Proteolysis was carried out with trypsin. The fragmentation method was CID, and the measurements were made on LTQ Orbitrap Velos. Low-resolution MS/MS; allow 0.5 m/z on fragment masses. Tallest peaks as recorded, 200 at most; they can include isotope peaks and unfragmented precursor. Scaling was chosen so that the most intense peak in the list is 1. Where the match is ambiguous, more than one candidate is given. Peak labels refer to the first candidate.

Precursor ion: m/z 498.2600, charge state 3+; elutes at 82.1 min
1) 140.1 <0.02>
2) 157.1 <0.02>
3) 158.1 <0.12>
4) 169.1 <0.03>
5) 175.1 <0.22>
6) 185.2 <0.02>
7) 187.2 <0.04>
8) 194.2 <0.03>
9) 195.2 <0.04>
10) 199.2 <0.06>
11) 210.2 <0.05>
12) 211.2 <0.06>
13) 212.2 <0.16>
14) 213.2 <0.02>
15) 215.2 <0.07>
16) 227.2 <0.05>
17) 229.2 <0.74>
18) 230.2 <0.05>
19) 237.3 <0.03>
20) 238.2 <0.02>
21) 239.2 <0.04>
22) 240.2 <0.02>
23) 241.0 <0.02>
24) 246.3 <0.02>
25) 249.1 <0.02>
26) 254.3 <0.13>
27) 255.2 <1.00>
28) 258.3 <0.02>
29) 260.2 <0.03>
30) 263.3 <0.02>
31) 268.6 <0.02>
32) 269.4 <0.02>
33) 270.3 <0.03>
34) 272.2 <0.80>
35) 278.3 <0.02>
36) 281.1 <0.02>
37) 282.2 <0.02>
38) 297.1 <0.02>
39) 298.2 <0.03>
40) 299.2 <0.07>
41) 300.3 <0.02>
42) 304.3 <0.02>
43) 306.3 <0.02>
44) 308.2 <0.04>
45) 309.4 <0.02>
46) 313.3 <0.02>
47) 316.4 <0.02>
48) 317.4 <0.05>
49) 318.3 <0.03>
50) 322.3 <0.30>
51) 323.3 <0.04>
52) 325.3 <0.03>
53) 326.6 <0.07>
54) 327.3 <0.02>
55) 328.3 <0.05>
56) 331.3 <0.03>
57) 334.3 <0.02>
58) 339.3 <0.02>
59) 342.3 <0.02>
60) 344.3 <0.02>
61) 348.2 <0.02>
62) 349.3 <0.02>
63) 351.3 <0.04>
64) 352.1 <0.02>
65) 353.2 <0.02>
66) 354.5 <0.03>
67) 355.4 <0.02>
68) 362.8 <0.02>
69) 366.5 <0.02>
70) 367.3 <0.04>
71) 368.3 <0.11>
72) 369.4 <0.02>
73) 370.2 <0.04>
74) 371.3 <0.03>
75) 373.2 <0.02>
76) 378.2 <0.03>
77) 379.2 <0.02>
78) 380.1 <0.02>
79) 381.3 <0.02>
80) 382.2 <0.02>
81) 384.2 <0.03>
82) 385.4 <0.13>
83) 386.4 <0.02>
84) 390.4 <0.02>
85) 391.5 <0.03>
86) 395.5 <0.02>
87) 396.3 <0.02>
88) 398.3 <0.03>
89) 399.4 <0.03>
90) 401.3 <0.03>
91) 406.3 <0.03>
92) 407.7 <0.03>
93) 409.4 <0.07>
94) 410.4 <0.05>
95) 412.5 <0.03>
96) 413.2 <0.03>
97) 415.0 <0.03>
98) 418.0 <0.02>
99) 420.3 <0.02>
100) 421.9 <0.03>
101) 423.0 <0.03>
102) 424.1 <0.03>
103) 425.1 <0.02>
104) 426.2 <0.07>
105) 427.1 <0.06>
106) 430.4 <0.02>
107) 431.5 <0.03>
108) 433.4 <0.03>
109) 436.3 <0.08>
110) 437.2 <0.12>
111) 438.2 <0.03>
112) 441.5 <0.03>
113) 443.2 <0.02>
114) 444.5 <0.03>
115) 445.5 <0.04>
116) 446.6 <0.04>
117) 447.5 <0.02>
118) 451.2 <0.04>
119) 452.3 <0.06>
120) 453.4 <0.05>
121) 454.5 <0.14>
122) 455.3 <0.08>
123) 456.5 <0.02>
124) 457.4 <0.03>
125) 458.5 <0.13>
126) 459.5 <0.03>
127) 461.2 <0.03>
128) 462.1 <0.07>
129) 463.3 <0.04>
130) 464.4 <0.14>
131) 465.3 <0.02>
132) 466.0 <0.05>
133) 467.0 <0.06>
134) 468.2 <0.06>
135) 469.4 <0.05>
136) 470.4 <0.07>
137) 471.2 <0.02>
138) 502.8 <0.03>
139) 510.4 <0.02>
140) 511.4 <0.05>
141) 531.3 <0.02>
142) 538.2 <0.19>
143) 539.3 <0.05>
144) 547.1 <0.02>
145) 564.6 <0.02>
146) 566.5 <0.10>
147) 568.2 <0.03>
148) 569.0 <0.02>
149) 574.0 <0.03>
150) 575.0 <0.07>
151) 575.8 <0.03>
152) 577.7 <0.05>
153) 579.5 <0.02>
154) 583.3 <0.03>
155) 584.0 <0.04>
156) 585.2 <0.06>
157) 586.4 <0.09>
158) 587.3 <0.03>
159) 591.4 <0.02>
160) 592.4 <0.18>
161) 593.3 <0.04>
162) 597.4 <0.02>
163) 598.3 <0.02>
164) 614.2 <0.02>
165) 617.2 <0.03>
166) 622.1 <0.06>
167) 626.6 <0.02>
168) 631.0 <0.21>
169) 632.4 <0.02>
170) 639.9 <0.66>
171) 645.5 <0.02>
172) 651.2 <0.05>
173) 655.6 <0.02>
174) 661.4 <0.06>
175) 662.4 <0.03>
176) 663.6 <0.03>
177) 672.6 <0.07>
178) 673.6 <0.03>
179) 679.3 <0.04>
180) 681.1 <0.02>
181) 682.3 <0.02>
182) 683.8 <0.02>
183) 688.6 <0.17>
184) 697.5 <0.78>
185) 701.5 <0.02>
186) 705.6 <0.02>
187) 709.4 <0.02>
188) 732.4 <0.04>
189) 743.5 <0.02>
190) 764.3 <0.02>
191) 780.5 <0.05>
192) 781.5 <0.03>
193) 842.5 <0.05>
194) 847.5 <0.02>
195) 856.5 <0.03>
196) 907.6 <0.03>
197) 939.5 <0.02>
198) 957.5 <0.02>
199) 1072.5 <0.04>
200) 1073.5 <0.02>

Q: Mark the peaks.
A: y1 +R (175.1), y2 +F (322.3), y3 +D (437.2), y4 +T (538.2), y6 +EL (780.5), y7 2+ +K (454.5), y10 2+ +EQL (639.9), y11 2+ +D (697.5), b2 +VD (215.2), b5 +EQL (585.2), b7 +KE (842.5), b10 2+ +LTD (586.4), y1-NH3 (158.1), y9-H2O 2+ (566.5), y10-H2O 2+ (631.0), y11-H2O 2+ (688.6), y3 isotope (438.2), y4 isotope (539.3), y6 isotope (781.5)

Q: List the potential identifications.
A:
  VDEQLKELTDFR (confidence 99%)

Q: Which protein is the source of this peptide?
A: GTD-binding domain-containing protein (At2g24140, A0A1P8AZT2), residues 177 to 188.

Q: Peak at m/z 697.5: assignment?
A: The ion y11 2+ gives the peak at m/z 697.5; it corresponds to the last 11 residues (DEQLKELTDFR), charge 2+.